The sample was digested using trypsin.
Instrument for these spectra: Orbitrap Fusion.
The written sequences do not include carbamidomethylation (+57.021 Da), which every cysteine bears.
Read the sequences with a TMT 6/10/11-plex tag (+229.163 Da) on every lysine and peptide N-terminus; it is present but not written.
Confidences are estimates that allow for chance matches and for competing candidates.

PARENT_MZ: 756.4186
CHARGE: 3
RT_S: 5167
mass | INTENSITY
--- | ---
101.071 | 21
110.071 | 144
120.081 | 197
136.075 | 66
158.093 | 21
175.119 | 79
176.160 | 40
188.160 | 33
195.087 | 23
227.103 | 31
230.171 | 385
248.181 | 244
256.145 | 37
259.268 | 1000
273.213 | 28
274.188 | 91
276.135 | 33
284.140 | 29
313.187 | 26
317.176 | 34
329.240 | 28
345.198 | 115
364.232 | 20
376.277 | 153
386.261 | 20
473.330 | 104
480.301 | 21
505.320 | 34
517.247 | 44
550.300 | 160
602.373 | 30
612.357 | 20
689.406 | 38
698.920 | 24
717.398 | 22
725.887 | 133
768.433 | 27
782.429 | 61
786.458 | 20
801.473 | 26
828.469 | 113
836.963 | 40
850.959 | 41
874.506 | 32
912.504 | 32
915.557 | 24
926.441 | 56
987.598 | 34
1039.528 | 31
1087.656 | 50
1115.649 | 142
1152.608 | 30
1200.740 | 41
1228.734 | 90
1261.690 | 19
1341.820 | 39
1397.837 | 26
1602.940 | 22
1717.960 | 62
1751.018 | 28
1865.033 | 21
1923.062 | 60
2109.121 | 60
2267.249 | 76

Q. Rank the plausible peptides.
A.
  N(deam)GDKIQLIGFGN(deam)FEVR | 99%

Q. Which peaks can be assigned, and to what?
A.
230.171: tag ion
120.081: F immonium
550.300: y4
1115.649: b6
345.198: b1
274.188: y2
1228.734: b7
175.119: y1
2267.249: precursor
1717.960: b12
1923.062: y15
926.441: y8
1087.656: a6
517.247: b3
1200.740: a7
1341.820: b8
987.598: b5
874.506: b4
1039.528: y9
1152.608: y10
1751.018: y13
1602.940: b11
158.093: y1-NH3
1865.033: b13
101.071: Q immonium

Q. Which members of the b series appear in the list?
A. b1, b3, b4, b5, b6, b7, b8, b11, b12 and b13.

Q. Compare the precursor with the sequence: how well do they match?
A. The mass error is -1.0 ppm, as the calculated m/z is 756.4194.